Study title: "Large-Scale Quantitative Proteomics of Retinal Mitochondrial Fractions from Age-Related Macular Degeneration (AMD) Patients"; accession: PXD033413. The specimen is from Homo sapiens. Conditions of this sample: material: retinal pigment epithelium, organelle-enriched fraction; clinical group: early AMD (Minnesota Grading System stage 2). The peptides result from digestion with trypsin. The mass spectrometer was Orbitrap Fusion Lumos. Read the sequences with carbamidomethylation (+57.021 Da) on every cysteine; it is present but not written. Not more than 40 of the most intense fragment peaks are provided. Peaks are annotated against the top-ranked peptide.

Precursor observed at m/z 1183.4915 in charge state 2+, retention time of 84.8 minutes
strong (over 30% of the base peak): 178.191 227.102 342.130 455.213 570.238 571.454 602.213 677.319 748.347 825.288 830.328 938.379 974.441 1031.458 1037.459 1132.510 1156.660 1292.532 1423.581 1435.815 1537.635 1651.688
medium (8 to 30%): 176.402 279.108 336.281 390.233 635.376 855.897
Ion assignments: {"y7": 748.347, "y9": 974.441, "y10": 1031.458, "y11": 1132.510, "y12": 1292.532, "y13": 1423.581, "y15": 1651.688, "b5": 602.213, "b7": 830.328, "PE internal": 227.102, "DPE internal": 342.130, "DPEI internal": 455.213}
Possible peptides:
  EMDPEIDIMCTGPEAGNTEEK - very high, 99%
Modifications: only the fixed ones; Monoisotopic mass: 2364.9760 Da; Explained intensity: 57%; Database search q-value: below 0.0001; From protein: Inositol 1,4,5-trisphosphate-gated calcium channel ITPR2 (ITPR2, Q14571); Location: 1884-1904; Organism: Homo sapiens